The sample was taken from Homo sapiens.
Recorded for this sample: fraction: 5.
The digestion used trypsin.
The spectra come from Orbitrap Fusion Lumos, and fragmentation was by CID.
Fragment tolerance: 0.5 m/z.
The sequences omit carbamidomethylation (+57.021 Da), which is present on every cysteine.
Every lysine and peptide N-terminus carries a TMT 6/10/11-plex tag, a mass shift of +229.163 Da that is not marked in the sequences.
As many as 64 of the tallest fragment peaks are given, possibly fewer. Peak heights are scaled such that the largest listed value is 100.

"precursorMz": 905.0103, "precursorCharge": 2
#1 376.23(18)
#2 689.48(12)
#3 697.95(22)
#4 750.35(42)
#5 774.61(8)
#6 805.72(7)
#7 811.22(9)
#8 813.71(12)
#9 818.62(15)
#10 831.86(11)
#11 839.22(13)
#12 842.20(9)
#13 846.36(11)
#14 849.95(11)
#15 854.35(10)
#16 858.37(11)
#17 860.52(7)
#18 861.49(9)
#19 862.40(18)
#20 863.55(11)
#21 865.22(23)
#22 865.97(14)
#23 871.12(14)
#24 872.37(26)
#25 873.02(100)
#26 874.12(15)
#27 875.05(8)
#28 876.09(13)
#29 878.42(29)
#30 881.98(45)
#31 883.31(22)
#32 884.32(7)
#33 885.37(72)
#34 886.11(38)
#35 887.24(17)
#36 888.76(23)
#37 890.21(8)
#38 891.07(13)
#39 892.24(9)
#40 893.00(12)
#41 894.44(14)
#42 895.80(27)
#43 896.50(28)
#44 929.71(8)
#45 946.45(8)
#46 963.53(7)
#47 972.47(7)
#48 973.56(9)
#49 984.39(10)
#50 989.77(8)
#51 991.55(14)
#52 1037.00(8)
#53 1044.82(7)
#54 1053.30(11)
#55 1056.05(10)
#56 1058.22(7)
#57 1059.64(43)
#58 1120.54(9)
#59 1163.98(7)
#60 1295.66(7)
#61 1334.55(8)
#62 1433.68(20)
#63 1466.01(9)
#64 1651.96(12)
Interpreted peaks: 376.23 = y1 +K; 689.48 = y4 +TLV; 818.62 = y5 +E; 946.45 = y6 +Q; 1059.64 = y7 +L; 750.35 = b5; 991.55 = b7 +LQ; 1120.54 = b8 +E; 1334.55 = b10 +TL; 1433.68 = b11 +V; 846.36 = b6-NH3; 973.56 = b7-H2O; 963.53 = a7; 895.80 = prec-H2O++
Candidate peptides:
1) NSGFDLQETLVK (secure, 99%)
Mods: only the fixed ones
Chemical formula: C75[13C]8H135N17[15N]2O25
Calculated mass: 1808.0086 Da
Share of listed intensity explained: 23%
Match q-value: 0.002
Neutral mass: 1808.006 Da